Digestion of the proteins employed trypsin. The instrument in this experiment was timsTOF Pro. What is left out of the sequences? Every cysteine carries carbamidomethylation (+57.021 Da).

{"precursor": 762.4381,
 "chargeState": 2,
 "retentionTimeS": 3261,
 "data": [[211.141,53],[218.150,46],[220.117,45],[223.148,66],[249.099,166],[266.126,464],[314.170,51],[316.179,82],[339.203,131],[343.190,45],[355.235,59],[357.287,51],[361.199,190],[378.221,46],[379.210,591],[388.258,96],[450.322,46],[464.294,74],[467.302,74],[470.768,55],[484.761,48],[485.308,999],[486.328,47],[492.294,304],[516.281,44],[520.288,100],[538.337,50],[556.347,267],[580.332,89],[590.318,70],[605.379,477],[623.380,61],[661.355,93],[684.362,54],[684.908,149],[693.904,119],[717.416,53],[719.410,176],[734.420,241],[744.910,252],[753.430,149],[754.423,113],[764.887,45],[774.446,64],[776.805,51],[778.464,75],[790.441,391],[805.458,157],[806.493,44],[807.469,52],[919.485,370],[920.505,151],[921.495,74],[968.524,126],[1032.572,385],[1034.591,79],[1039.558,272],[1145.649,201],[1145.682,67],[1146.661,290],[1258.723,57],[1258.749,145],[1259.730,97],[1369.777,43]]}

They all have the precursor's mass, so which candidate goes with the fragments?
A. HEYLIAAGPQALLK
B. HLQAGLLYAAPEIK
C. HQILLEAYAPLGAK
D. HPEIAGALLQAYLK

Candidate C, HQILLEAYAPLGAK.

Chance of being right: 99%
Fragment annotation: [(218.150, "y2"), (249.099, "b2-NH3"), (266.126, "b2"), (314.170, "int. LEA"), (339.203, "int. APLG"), (355.235, "int. QIL"), (361.199, "b3-H2O"), (379.210, "b3"), (388.258, "y4"), (484.761, "b8²⁺"), (485.308, "y5"), (492.294, "b4"), (520.288, "b9²⁺"), (556.347, "y6"), (605.379, "b5"), (684.908, "y13-H2O²⁺"), (693.904, "y13²⁺"), (719.410, "y7"), (734.420, "b6"), (753.430, "parent-H2O²⁺"), (790.441, "y8"), (805.458, "b7"), (919.485, "y9"), (968.524, "b8"), (1032.572, "y10"), (1039.558, "b9"), (1145.649, "y11"), (1258.749, "y12"), (1369.777, "y13-NH3")]